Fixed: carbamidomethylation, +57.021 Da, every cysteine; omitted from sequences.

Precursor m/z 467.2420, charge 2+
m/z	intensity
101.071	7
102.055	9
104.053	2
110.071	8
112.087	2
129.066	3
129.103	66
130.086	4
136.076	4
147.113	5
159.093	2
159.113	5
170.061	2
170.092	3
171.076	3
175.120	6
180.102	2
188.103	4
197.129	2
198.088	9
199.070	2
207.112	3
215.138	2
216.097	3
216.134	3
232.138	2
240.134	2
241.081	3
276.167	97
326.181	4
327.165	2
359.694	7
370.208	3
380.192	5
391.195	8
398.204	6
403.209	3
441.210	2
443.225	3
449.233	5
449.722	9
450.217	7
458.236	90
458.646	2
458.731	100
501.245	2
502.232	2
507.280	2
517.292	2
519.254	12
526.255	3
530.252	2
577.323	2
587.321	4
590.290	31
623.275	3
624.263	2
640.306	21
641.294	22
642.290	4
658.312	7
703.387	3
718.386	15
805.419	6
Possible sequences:
* QSKAQDTR [confident, 99%]
Formula: C36H64N14O15; Monoisotopic mass: 932.4676 Da; Bonds covered: 7 of 7; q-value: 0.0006; Specificity: one end was not made by the enzyme; Residues the ladder does not order: none
Identified fragments: y1 +R (175.12), y2 +T (276.17), y3 +D (391.20), y4 +Q (519.25), y5 +A (590.29), y6 +K (718.39), y6^2 (359.69), y7 +S (805.42), y7^2 (403.21), b2 +QS (216.10), b6 (658.31), b7^2 +T (380.19), y4-18 (501.25), y4-17 (502.23), b2-18 (198.09), b2-17 (199.07), b3-18 (326.18), b3-17 (327.17), b4-17 (398.20), b5-17 (526.26), b6-18 (640.31), b6-17 (641.29), a1 (101.07), a2 (188.10), precursor-18^2 (458.24), precursor-17^2 (458.73), internal SK (216.13), internal KAQD (443.23), imm(R-17) (112.09)

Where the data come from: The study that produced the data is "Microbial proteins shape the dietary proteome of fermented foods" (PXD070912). Sample details: material: tempeh; extract: SDS lysate, S-Trap tryptic peptides. The peptides result from digestion with trypsin. Spectra were recorded on Orbitrap Exploris 480 using HCD fragmentation.